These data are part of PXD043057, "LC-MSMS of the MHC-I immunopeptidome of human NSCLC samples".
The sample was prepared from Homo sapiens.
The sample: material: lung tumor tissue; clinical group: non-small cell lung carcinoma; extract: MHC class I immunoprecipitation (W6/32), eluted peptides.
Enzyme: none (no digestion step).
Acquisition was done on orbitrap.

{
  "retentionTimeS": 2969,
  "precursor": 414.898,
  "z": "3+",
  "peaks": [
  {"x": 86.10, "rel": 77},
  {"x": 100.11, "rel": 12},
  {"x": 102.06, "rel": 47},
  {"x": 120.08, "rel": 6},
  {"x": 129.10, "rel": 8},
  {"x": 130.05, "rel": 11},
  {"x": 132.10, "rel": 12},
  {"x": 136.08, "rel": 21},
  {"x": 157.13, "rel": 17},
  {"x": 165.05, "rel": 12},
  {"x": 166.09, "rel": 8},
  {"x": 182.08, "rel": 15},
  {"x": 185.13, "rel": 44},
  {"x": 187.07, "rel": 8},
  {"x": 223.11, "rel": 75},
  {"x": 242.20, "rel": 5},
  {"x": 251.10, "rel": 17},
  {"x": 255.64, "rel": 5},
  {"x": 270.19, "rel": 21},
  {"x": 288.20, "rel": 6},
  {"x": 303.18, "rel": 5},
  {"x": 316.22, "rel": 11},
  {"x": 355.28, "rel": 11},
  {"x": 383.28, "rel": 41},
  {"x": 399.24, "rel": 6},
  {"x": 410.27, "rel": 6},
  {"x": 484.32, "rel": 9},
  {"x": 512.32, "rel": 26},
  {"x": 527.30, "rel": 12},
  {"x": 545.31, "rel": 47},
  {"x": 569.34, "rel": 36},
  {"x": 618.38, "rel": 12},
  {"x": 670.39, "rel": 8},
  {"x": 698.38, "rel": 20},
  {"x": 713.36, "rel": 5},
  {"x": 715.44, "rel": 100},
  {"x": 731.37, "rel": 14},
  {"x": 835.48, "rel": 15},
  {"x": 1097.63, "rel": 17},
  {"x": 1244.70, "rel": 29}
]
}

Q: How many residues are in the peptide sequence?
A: 10 residues.

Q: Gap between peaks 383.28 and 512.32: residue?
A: That is a gap of 129.04, so it matches glutamate (E) (residue mass 129.04).

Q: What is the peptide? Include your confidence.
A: RLLEGEEQRL
How sure: 0.99

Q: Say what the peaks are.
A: y1 at 132.10; y2 at 288.20; y4 at 545.31; y6 at 731.37; b2 at 270.19; b3 at 383.28; b4 at 512.32; b5 at 569.34; b6 at 698.38; y3-NH3 at 399.24; y4-H2O at 527.30; y6-H2O at 713.36; a2 at 242.20; a3 at 355.28; a4 at 484.32; a6 at 670.39; imm L/I at 86.10; imm E at 102.06